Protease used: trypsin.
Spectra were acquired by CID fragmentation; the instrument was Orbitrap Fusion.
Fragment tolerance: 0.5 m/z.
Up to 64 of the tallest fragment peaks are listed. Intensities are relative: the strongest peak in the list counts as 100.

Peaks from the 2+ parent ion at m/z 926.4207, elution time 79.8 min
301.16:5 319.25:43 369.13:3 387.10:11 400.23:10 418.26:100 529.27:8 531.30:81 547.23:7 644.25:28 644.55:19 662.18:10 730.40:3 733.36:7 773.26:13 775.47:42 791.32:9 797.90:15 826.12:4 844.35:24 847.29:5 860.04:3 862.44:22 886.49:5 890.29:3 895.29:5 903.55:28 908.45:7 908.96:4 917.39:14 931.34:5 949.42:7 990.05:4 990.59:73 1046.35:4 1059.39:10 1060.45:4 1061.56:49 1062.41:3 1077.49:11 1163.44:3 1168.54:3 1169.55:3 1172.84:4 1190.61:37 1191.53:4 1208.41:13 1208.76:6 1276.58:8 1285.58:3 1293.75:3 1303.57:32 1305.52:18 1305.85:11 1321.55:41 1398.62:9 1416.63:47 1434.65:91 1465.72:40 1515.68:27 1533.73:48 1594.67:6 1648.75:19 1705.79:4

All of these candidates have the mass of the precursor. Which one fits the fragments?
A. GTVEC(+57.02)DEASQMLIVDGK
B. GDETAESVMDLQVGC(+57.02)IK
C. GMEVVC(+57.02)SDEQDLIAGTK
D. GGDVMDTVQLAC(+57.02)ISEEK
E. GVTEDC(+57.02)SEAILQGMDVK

GTVEC(+57.02)DEASQMLIVDGK (A).

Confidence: very strong
Explained peaks: y3-H2O 301.16, y3 319.25, b4-H2O 369.13, b4 387.10, y4-H2O 400.23, y4 418.26, b5-H2O 529.27, y5 531.30, b5 547.23, b6-H2O 644.25, y6 or y12-H2O^2+ 644.55, b6 662.18, y13^2+ 733.36, b7-H2O 773.26, y7 775.47, b7 791.32, y14^2+ 797.90, b8-H2O 844.35, b8 862.44, y8-NH3 886.49, y8 903.55, prec-H2O^2+ 917.39, b9-H2O 931.34, b9 949.42, y9 990.59, b10-H2O 1059.39, y10 1061.56, y10 iso1 1062.41, b10 1077.49, y11 1190.61, b11 1208.41, b12-H2O 1303.57, y12 1305.52, b12 1321.55, b13-H2O 1416.63, b13 1434.65, y13 1465.72, b14-H2O 1515.68, b14 1533.73, y14 1594.67, b15 1648.75, b16 1705.79